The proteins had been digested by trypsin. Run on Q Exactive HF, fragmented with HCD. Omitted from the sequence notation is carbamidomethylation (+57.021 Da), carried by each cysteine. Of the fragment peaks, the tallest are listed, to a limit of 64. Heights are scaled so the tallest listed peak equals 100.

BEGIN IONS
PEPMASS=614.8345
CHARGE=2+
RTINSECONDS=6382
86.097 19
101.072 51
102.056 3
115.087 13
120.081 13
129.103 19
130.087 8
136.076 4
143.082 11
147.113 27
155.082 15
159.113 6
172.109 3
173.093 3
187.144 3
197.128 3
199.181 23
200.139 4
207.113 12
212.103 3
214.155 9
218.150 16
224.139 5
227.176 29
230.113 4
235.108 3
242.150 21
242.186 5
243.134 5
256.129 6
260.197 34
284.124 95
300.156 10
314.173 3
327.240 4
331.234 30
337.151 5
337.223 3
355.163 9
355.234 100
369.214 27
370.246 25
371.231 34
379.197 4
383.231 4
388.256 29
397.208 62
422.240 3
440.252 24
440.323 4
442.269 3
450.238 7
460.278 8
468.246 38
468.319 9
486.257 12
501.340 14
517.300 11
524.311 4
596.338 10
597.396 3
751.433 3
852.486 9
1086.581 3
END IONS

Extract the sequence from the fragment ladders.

The precursor ion at m/z 614.8345 carries charge 2+, so its neutral mass is 1227.654 Da.

y series, read from the C-terminus, beginning at water plus a proton (19.018):
y1 147.113: +128.095 = K
y2 260.197: +113.084 = L/I
y4 524.311: +264.114 = possibly T + Y (order not shown)
y6 751.433: +227.122 = possibly A + R, or L/I + N, or Q + V (order not shown)
y7 852.486: +101.053 = T
y9 1086.581: +234.095 = possibly A + Y, or F + S, or H + P (order not shown)
From the last y ion to the intact peptide (MH+): 142.08 = a gap consistent with A + A

Here is the b series, read from the N-terminus and starting from a proton (1.007):
b2 143.082: +142.075 = a gap consistent with A + A
b3 230.113: +87.031 = S

The complement of y 852.486 lies 147.07 from b 230.113: F

Result: [142.075 Da]SFT[227.122 Da][264.114 Da]LK, incomplete where a mass is shown. Any L could be I.

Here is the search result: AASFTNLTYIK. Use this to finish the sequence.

142.075 = AA (calculated 142.074)
227.122 = NL (calculated 227.127)
264.114 = TY (calculated 264.111)
The whole peptide comes to 1227.650 Da, against 1227.654 measured.

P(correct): 99%
Labelled peaks:
86.097,immonium L/I
115.087,a2
120.081,immonium F
129.103,y1-H2O
130.087,y1-NH3
136.076,immonium Y
143.082,b2
147.113,y1
212.103,b3-H2O
230.113,b3
242.186,y2-H2O
260.197,y2
524.311,y4
751.433,y6
852.486,y7
1086.581,y9